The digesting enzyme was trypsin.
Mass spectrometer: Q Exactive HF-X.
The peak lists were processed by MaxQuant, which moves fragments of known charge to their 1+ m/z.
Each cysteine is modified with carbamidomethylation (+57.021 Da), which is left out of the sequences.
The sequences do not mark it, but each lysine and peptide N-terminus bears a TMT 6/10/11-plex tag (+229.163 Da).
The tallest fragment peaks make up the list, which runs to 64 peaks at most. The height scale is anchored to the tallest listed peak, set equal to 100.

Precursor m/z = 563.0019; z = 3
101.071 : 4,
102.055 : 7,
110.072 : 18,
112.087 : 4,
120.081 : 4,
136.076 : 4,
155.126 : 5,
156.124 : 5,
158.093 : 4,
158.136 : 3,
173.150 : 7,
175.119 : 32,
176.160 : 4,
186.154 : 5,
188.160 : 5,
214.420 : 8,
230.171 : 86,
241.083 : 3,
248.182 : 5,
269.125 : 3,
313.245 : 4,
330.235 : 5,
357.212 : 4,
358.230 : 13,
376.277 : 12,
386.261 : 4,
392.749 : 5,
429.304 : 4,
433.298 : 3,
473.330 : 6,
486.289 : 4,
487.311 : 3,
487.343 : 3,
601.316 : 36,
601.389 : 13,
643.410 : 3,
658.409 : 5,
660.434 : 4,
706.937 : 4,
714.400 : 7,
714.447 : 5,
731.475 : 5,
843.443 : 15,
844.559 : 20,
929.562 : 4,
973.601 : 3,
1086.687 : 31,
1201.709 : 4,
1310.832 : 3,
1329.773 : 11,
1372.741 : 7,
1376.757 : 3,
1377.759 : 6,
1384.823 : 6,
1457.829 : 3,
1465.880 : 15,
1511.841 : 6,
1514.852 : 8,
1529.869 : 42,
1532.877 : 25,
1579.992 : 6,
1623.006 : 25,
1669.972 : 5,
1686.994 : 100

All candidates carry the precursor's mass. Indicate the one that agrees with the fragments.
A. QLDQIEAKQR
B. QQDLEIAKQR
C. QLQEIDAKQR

B, namely QQDLEIAKQR. The matched b and y ions number 9 for A, 14 for B and 6 for C.

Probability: 99%
Assigned peaks: 101.071 [imm(Q)]; 102.055 [imm(E)]; 112.087 [imm(R-NH3)]; 158.093 [y1-NH3]; 175.119 [y1]; 230.171 [cleaved tag]; 330.235 [a1]; 358.230 [b1]; 486.289 [b2]; 601.316 [b3]; 643.410 [y3-NH3]; 660.434 [y3]; 714.400 [b4]; 714.447 [y4-NH3]; 731.475 [y4]; 843.443 [b5]; 844.559 [y5]; 973.601 [y6]; 1086.687 [y7]; 1201.709 [y8]; 1329.773 [y9]; 1384.823 [b8]; 1686.994 [p]